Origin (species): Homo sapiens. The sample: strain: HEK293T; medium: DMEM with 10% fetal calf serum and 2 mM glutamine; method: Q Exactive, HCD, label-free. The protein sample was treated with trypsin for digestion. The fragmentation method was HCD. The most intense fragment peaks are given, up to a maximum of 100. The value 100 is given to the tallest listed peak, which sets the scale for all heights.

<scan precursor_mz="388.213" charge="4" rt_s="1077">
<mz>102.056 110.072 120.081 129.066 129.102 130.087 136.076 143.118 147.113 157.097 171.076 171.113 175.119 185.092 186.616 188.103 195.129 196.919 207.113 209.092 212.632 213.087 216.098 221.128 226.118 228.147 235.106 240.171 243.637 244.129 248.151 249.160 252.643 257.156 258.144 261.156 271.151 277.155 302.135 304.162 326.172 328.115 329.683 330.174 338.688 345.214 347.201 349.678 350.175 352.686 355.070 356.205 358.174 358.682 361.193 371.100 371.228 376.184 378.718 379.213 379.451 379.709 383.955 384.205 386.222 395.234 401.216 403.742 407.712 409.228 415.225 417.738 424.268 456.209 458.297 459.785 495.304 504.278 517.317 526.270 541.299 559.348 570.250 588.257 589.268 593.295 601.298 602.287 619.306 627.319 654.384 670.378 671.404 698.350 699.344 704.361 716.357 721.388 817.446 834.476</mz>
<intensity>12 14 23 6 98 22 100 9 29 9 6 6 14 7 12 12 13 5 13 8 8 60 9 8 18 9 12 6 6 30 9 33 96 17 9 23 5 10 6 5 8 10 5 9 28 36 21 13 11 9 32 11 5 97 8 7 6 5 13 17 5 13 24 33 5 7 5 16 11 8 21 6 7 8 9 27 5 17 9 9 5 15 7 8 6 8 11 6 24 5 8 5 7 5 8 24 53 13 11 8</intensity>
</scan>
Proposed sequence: KKTEAYLPDDKNK
Match confidence: 99%
Share of listed intensity explained: 61%
Protein: Protein transport protein Sec16A (SEC16A, O15027)
Position in protein: 2117-2129
Peak assignments: 102.056 immonium E; 129.102 b2^2; 130.087 y1-17; 136.076 immonium Y; 147.113 y1; 171.113 b3-17^2; 185.092 internal PD-28; 186.616 y3-17^2; 195.129 y3^2; 207.113 internal AY-28; 213.087 internal PD; 235.106 internal AY; 240.171 b2-17; 243.637 y4-18^2; 244.129 y2-17; 252.643 y4^2; 261.156 y2; 271.151 b5-17^2; 277.155 y7^3; 302.135 internal TEA; 326.172 internal LPD; 328.115 internal PDD; 349.678 y6-18^2; 352.686 b6-17^2; 358.174 internal DKN; 358.682 y6^2; 383.955 prec-17^4; 384.205 prec-17^4 isotope; 409.228 b7-17^2; 415.225 y7^2; 417.738 b7^2; 456.209 internal PDDK; 504.278 y4; 541.299 b5-17; 570.250 internal PDDKN; 601.298 y5-18; 619.306 y5; 698.350 y6-18; 704.361 b6-17; 716.357 y6; 721.388 b6; 817.446 b7-17; 834.476 b7